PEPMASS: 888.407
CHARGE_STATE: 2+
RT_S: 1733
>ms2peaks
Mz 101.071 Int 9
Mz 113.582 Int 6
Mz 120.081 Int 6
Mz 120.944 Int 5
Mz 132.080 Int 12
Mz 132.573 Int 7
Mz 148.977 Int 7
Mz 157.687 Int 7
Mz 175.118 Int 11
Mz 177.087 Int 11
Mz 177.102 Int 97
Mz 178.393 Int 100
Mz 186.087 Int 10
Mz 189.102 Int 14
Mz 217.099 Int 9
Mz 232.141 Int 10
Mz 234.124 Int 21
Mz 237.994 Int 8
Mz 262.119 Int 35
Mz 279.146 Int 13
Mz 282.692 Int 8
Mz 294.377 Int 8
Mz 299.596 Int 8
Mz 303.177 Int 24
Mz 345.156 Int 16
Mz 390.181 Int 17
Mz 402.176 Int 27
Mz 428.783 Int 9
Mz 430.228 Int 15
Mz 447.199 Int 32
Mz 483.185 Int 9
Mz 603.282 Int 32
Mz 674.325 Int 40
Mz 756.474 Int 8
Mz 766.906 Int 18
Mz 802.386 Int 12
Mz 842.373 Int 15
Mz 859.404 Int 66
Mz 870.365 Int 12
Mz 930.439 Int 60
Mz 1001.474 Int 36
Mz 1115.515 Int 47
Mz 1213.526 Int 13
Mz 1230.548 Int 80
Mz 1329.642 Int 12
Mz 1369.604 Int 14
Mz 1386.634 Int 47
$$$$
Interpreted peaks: imm Q at 101.07 | imm F at 120.08 | y1 at 175.12 | a1 at 177.10 | internal GQ at 186.09 | y2 at 232.14 | a2 at 234.12 | b2 at 262.12 | y3 at 303.18 | b3 at 390.18 | b4 at 447.20 | y6 at 603.28 | y7 at 674.33 | y8 at 802.39 | y9-17 at 842.37 | y9 at 859.40 | y10 at 930.44 | y11 at 1001.47 | y12 at 1115.52 | b13-17 at 1213.53 | b13 at 1230.55 | y15-17 at 1369.60 | y15 at 1386.63
Proposed sequence: (+57.02)-FGQGVDNAAGQAGNEAGR
Estimated confidence: 0.70

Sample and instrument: Biological source: Homo sapiens. Experimental condition: material: facial skin (microdermabrasion sample). Protease for the digest: trypsin. Mass spectrometer Orbitrap Fusion Lumos, fragmentation HCD.